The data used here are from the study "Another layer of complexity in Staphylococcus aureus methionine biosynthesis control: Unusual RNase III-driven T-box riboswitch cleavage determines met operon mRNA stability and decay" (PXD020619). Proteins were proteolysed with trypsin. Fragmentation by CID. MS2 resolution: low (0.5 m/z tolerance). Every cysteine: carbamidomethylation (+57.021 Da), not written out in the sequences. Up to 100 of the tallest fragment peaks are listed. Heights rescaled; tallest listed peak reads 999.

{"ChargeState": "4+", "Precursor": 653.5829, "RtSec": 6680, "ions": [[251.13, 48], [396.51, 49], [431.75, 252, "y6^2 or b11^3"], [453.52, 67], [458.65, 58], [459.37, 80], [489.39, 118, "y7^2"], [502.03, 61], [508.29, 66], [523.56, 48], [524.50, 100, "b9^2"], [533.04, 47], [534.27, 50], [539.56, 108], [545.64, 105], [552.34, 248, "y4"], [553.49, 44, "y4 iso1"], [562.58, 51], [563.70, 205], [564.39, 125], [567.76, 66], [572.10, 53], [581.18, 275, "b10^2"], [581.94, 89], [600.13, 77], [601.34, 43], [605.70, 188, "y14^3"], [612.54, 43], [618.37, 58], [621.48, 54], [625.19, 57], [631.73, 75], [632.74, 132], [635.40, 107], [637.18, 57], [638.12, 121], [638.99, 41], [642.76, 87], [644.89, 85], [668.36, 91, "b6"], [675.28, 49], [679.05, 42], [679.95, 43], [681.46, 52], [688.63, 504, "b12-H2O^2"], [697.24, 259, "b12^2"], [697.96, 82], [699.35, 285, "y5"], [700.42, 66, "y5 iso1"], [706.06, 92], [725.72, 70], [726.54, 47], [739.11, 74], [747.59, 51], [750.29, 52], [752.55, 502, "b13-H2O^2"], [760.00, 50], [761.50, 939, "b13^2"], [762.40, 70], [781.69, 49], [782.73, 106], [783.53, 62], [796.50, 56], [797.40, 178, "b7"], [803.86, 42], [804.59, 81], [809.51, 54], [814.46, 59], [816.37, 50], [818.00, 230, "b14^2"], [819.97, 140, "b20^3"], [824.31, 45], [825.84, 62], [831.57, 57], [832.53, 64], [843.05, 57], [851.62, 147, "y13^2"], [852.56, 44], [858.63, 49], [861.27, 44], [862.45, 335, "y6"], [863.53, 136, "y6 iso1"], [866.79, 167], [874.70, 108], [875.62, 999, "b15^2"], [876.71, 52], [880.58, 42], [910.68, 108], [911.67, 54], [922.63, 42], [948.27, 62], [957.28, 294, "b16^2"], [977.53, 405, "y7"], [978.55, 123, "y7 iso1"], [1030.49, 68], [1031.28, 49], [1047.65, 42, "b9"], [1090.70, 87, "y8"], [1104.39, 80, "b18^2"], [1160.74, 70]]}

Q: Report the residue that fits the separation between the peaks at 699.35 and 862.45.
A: The match is tyrosine (Y): gap 163.10, residue mass 163.06.

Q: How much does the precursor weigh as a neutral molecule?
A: From (m/z − 1.00728) × 4 we get 2610.302 Da.

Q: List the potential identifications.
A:
1. R(+10)GTTLEEIHNMTQIDYFFLHK(+8) 98%

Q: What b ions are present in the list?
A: b6, b7, b9, b10, b12, b13, b14, b15, b16, b18 and b20.

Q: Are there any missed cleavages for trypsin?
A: Missed sites: 0.

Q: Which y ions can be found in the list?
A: y4, y5, y6, y7, y8, y13 and y14.

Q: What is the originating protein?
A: Carbamoyl phosphate synthase large chain (carB, A6QGA4), residues 441 to 461.